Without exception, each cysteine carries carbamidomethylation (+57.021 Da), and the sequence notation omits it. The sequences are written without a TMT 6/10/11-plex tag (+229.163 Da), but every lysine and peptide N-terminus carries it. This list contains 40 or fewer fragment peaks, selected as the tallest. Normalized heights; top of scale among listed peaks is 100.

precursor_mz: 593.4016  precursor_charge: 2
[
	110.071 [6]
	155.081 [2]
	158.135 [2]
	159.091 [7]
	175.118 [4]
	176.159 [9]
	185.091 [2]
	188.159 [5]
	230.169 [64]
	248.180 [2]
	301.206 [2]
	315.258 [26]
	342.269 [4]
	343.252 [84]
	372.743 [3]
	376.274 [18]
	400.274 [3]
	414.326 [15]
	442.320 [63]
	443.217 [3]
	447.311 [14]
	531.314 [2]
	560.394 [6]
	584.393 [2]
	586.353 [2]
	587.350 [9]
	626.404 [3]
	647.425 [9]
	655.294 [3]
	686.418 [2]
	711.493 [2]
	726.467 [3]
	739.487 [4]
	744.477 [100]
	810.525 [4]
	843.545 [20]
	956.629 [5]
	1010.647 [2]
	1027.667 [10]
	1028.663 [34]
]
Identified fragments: 376.274 y1 +K, 447.311 y2 +A, 560.394 y3 +L, 647.425 y4 +S, 744.477 y5 +P, 372.743 y5²⁺, 843.545 y6 +V, 343.252 b1 +L, 442.320 b2 +V, 626.404 b4 +PS, 739.487 b5 +L, 810.525 b6 +A, 726.467 y5-H2O, 315.258 a1, 414.326 a2, 711.493 a5, 584.393 prec-H2O²⁺, 185.091 internal-PS, 230.169 whole tag
Proposed sequence: LVPSLAK [confident]
Mods: only the fixed ones | Formula: C50[13C]8H102N10[15N]2O13 | Calculated mass: 1184.7898 Da | Precursor mass error: -1.0 ppm | Measured neutral mass: 1184.789 Da | Order not shown by the fragments: none

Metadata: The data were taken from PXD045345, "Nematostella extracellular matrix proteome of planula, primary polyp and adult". Taxonomy: Nematostella vectensis. Sample conditions: material: decellularized mesoglea (extracellular matrix). The proteins were cleaved with trypsin. MS instrument: Q Exactive.